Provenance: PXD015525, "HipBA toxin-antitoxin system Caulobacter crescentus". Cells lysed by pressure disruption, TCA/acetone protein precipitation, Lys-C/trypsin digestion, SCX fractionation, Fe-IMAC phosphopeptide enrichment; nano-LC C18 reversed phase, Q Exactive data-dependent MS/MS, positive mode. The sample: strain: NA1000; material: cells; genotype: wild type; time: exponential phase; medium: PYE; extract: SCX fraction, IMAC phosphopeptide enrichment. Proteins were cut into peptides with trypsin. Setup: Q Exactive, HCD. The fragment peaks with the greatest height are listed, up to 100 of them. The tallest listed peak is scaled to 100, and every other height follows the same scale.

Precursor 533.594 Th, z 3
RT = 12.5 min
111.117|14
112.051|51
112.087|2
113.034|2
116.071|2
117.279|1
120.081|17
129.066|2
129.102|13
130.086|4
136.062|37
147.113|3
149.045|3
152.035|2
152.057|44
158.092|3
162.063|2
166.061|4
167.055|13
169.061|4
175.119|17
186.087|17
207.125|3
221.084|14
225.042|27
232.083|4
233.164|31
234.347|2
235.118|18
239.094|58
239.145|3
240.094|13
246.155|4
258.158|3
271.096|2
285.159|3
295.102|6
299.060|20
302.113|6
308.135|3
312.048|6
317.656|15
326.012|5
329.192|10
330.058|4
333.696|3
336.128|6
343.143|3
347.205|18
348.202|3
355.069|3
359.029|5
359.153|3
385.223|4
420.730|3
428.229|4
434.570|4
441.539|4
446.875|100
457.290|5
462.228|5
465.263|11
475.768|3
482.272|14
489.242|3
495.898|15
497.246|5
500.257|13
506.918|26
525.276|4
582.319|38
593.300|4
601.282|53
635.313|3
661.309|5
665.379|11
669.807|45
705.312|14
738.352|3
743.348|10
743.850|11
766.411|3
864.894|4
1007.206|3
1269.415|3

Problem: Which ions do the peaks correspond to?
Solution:
imm. R-NH3: 112.087
imm. F: 120.081
y1-NH3+: 158.092
y1+: 175.119
a2+: 233.164
y2+: 246.155
y3-H2O+: 329.192
y3+: 347.205
y12+++: 446.875
y4+: 462.228
y13+++: 495.898
y11++: 601.282
y12-NH3++: 661.309
y12++: 669.807
y6+: 705.312
y13++: 743.348
y13++ isotope: 743.850

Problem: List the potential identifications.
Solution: {"LFHGRAPDQDDTAR": "99%"}